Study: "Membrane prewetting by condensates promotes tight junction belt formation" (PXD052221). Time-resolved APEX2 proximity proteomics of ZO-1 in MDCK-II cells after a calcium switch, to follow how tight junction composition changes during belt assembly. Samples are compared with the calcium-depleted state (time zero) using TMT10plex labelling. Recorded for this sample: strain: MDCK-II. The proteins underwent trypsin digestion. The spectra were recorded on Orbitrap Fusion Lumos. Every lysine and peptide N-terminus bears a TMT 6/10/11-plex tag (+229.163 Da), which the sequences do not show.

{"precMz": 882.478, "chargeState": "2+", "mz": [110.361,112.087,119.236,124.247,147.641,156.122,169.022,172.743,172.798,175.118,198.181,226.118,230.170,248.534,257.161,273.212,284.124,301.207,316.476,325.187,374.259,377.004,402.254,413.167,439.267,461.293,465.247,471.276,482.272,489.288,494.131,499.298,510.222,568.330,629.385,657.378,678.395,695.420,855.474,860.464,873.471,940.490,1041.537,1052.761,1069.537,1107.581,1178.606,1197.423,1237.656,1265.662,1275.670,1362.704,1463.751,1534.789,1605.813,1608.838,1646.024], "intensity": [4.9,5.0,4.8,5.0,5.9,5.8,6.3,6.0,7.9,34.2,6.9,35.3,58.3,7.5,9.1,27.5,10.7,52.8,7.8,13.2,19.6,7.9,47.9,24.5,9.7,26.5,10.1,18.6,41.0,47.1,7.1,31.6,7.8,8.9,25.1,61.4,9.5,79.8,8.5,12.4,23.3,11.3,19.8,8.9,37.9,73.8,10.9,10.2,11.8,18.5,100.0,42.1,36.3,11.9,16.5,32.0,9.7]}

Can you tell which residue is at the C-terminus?
That is arginine (R).

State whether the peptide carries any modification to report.
No modification to report.

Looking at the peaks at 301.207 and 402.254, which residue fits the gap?
Spacing 101.047 -> threonine (T), residue mass 101.048.

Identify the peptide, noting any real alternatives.
ATSPAPEGEPVPQVR
Probability: 99%

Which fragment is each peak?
{"imm. R-NH3": 112.087, "y1+": 175.118, "int. PQ": 226.118, "cleaved tag": 230.170, "y2-NH3+": 257.161, "a1+": 273.212, "int. PEG": 284.124, "b1+": 301.207, "int. VPQ": 325.187, "a2+": 374.259, "b2+": 402.254, "int. PEGE": 413.167, "a3+": 461.293, "b3-H2O+": 471.276, "y4-NH3+": 482.272, "b3+": 489.288, "y4+": 499.298, "int. PEGEP": 510.222, "b4-H2O+": 568.330, "a5+": 629.385, "b5+": 657.378, "y6-NH3+": 678.395, "y6+": 695.420, "prec-H2O++": 873.471, "b8+": 940.490, "a9+": 1041.537, "b9+": 1069.537, "y10+": 1107.581, "a11+": 1237.656, "b11+": 1265.662, "y12+": 1275.670, "b12+": 1362.704, "y14+": 1463.751}

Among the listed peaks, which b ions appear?
b1, b2, b3, b5, b8, b9, b11 and b12.

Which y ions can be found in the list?
y1, y4, y6, y10, y12 and y14.

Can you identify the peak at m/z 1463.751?
What appears at m/z 1463.751 is y14+, namely the last 14 residues (TSPAPEGEPVPQVR), charge 1+.

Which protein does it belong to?
Apoptosis-inducing factor 1, mitochondrial (AIFM1, A0A8P0SMS5), residues 113 to 127.